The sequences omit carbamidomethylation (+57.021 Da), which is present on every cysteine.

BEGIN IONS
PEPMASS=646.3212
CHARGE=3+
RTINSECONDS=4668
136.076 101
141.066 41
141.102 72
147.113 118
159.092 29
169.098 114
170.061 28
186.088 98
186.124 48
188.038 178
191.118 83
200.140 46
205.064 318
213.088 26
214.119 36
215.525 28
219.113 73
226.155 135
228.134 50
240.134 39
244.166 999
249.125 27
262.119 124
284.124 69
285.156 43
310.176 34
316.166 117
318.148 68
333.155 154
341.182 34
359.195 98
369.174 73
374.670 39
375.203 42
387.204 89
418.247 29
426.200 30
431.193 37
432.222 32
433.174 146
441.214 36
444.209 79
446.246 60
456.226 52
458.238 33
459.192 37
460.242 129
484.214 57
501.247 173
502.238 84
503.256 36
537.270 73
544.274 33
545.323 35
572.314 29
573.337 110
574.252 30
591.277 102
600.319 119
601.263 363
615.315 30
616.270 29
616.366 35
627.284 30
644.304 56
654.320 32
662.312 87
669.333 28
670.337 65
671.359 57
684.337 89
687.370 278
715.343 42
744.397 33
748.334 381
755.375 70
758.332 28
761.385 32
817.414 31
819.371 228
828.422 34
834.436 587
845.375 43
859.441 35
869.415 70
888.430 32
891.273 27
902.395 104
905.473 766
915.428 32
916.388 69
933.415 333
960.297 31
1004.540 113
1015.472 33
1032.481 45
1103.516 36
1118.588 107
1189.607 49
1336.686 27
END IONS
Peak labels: {"y1": 147.113, "y2": 244.166, "y3": 359.195, "y4": 460.242, "y6": 687.370, "y7": 834.436, "y8": 905.473, "y9": 1004.540, "y10": 1118.588, "y11": 1189.607, "y12": 1336.686, "b2": 205.064, "b3": 318.148, "b4": 433.174, "b6": 601.263, "b7": 748.334, "b8": 819.371, "b9": 933.415, "b10": 1032.481, "b11": 1103.516, "y2-H2O": 226.155, "y3-H2O": 341.182, "y6-NH3": 670.337, "y7-NH3": 817.414, "b2-CH4SO": 141.066, "b4-CH4SO": 369.174, "b6-CH4SO": 537.270, "b7-CH4SO": 684.337, "b8-CH4SO": 755.375, "b9-CH4SO": 869.415, "b9-NH3": 916.388, "int(PA-CO)": 141.102, "int(PA)": 169.098, "int(AN)": 186.088, "int(NV-CO)": 186.124, "int(AF-CO)": 191.118, "int(NL-CO)": 200.140, "int(DP)": 213.088, "int(NV)": 214.119, "int(AF)": 219.113, "int(NL)": 228.134, "int(FN)": 262.119, "int(DPA)": 284.124, "int(ANV)": 285.156, "int(PAF)": 316.166, "int(FAN)": 333.155, "int(FNL)": 375.203, "int(PAFA)": 387.204, "int(DPAF)": 431.193, "int(FANV)": 432.222, "int(NLTD)": 444.209, "int(PAFAN)": 501.247, "int(PAFANV)": 600.319}
Leading candidate: GM[Oxidation]LDPAFANVAFNLTDPK (high)
Theoretical neutral mass: 1935.9400 Da | Bond coverage: 14 of 17 | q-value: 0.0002 | From protein: Peptidyl-prolyl cis-trans isomerase family protein (PBR_2815, D8DZV4)

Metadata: This sample is of Segatella baroniae B14 origin. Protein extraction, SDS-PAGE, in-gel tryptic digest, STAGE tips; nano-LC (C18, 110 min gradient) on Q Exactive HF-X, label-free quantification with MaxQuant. Experimental condition: strain: B14; material: cells; medium: M2-B. Digestion of the proteins employed trypsin. Fragmentation method: HCD.